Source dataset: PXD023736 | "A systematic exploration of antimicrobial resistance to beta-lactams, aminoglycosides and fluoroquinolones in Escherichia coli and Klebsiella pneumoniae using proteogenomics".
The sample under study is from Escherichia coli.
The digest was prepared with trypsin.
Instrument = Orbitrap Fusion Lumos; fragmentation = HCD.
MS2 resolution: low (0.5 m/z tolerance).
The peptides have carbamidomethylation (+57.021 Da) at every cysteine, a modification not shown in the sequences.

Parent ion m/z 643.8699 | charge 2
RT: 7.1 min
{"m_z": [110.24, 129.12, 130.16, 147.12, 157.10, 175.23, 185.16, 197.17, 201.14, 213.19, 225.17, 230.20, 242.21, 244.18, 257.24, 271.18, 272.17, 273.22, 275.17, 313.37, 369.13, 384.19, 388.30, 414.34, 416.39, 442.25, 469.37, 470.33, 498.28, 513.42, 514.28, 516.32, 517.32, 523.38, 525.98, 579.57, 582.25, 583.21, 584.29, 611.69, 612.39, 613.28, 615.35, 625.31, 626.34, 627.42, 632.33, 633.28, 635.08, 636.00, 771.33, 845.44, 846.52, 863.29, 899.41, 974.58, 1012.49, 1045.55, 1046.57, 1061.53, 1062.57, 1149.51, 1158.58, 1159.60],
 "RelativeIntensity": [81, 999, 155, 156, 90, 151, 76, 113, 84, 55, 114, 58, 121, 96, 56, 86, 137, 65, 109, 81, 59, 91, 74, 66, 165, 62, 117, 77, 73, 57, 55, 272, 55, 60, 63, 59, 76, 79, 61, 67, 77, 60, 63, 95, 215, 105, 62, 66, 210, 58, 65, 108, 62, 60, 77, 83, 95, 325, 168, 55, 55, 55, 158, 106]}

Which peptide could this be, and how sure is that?
  KLAEAQEELKK: almost certain, 99%

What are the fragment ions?
147.12 (y1 +K), 275.17 (y2 +K), 388.30 (y3 +L), 517.32 (y4 +E), 845.44 (y7 +AQE), 974.58 (y8 +E), 1045.55 (y9 +A), 523.38 (y9 2+), 1158.58 (y10 +L), 242.21 (b2 +KL), 313.37 (b3 +A), 442.25 (b4 +E), 513.42 (b5 +A), 899.41 (b8 +QEE), 1012.49 (b9 +L), 129.12 (y1-H2O), 225.17 (b2-NH3), 635.08 (parent-H2O 2+), 846.52 (y7 13C), 1046.57 (y9 13C), 1159.60 (y10 13C)